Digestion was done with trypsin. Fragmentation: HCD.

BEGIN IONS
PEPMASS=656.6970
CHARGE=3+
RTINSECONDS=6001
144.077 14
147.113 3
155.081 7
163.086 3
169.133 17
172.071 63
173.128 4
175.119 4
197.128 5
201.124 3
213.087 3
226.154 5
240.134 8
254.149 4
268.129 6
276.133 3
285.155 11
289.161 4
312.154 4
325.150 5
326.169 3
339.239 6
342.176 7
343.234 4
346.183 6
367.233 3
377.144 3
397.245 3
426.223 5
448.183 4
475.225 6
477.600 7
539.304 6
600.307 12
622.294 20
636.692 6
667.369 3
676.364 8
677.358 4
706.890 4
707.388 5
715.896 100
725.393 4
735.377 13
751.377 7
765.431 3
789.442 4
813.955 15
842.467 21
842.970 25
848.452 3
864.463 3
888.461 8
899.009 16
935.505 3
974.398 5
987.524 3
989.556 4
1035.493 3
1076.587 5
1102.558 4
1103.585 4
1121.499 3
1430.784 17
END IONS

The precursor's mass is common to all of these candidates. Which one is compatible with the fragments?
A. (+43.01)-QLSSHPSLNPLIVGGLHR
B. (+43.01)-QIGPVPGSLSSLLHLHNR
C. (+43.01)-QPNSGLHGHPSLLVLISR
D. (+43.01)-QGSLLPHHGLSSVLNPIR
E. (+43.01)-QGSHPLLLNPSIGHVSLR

Pick B, (+43.01)-QIGPVPGSLSSLLHLHNR. Counting the matched b and y ions gives 6 for A, 18 for B, 3 for C, 3 for D and 3 for E.

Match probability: 99%
Interpreted peaks:
144.08	a1
155.08	int(GP)
169.13	int(PV-28)
172.07	b1
173.13	int(SL-28)
175.12	y1
197.13	int(PV)
201.12	int(SL)
254.15	int(GPV)
268.13	b2-17
285.16	b2
289.16	y2
325.15	b3-17
342.18	b3
367.23	int(IGPV)
426.22	y3
539.30	y4
667.37	y12^2
676.36	y5
707.39	y13-17^2
715.90	y13^2
765.43	y14^2
789.44	y6
813.96	y15^2
842.47	y16^2
842.97	y16^2 isotope
899.01	y17^2
989.56	y8
1076.59	y9
1430.78	y13